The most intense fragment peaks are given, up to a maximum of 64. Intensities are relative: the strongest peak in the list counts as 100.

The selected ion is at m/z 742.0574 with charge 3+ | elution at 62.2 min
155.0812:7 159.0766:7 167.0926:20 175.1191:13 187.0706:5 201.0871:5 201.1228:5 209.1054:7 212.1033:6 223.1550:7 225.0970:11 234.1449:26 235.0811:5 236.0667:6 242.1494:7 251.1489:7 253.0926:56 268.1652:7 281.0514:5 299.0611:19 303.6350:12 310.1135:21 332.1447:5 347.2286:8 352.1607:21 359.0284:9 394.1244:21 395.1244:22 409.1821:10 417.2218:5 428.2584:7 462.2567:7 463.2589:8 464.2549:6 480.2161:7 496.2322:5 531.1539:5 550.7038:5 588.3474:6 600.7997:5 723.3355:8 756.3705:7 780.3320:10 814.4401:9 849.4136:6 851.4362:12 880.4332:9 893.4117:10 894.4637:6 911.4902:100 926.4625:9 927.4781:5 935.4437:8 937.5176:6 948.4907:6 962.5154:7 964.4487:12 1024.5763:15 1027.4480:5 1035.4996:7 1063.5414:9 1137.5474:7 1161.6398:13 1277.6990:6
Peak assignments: 175.1191 is y1, 588.3474 is y5, 814.4401 is y7, 911.4902 is y8, 1024.5763 is y9, 1161.6398 is y10, 253.0926 is b2, 352.1607 is b3, 756.3705 is b6, 1063.5414 is b8, 600.7997 is b9^2+, 894.4637 is y8-NH3, 235.0811 is b2-H2O, 851.4362 is b7-H2O, 225.0970 is a2, 223.1550 is internal HL-CO, 242.1494 is internal LQ, 251.1489 is internal HL, 332.1447 is internal H[+57.0215]H
Best match: DHVYLQLH[+57.0215]HLPPEQLATR
Probability correct: 0.65
Lower-ranked matches: nothing close
Observed mass: 2223.150 Da

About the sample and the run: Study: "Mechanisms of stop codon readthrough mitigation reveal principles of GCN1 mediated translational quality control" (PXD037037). Organisms in this study: Caenorhabditis elegans and Homo sapiens. Digestion enzyme: trypsin. Tandem mass spectra were obtained on Q Exactive HF by means of HCD fragmentation.